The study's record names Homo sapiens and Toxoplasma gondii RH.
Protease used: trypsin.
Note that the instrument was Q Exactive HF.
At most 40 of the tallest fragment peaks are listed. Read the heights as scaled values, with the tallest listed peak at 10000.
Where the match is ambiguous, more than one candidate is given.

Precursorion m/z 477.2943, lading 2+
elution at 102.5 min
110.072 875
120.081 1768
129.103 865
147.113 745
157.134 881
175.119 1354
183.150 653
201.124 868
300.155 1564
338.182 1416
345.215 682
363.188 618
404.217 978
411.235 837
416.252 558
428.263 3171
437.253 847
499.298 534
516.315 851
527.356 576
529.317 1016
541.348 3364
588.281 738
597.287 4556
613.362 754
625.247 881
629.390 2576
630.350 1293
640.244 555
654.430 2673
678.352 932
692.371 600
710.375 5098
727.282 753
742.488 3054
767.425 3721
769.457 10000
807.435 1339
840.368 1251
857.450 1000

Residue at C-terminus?
It is arginine (R).

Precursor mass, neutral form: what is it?
By the relation M = (m/z − 1.00728) × 2, M is 952.574 Da.

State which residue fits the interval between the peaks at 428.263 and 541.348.
Subtraction gives 113.085, which matches the residue mass of leucine or isoleucine (L/I) (113.084).

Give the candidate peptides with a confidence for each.
AIDLIGPVR
Confidence in the match: secure

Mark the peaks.
a2: 157.13
y1: 175.12
b3: 300.16
y4-NH3: 411.24
y4: 428.26
y5: 541.35
y6: 654.43
y7: 769.46

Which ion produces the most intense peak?
The peak at m/z 769.457 is the ion y7, which here means the last 7 residues (DLIGPVR), charge 1+.

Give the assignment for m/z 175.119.
m/z 175.119 is assigned as y1, that is, the last residue (R), charge 1+.

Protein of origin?
PLU-1 family protein (TGVEG_253750, V4Z4I1, Toxoplasma gondii), residues 1638 to 1646; the same sequence is also encoded elsewhere (other genes: 1).